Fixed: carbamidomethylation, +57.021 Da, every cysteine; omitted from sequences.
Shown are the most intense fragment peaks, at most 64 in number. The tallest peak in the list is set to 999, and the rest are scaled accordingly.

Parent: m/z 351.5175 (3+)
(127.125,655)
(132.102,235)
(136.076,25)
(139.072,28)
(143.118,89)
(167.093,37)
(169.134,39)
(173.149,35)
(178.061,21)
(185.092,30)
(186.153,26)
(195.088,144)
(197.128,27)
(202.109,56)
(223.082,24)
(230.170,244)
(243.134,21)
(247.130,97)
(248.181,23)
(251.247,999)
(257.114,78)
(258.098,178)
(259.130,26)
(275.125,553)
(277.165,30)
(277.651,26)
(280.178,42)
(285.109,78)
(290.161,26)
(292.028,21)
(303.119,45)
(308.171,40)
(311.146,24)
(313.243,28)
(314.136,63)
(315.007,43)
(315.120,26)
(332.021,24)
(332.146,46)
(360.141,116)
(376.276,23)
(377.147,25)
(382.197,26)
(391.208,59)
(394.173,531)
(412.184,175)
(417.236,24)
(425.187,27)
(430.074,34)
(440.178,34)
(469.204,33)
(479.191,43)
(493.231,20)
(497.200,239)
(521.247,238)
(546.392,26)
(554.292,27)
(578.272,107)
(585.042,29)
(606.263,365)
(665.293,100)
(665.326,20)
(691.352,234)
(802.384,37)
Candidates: {"HHHHGITTI": 0.95}
Modifications: none | Elemental formula: C46H69N17O12 | Monoisotopic mass: 1051.5312 Da | Share of listed intensity explained: 34% | Cleavages seen: 4 of 8 | Protein match: Phospholipid phosphatase-related protein type 4 (PLPPR4, Q7Z2D5) | Precursor neutral mass: 1051.531 Da
What each peak is: 132.102: y(1) | 247.130: a(2) | 257.114: b(2)-H2O | 275.125: b(2) | 308.171: int HGI | 332.146: int HHG | 394.173: b(3)-H2O | 412.184: b(3) | 469.204: int HHHG | 578.272: a(5) | 606.263: b(5) | 802.384: b(7)-H2O

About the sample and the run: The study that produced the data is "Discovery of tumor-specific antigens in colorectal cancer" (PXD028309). The sample derives from Homo sapiens. Conditions of this sample: material: colon tissue (tumor and matched normal adjacent tissue); clinical group: colorectal cancer patient; extract: MHC class I immunoprecipitation (W6/32); tmt channels: normal adjacent tissue (126) and tumor (127N). Measurement was carried out with no protease digestion. The instrument in this experiment was Orbitrap Exploris 480.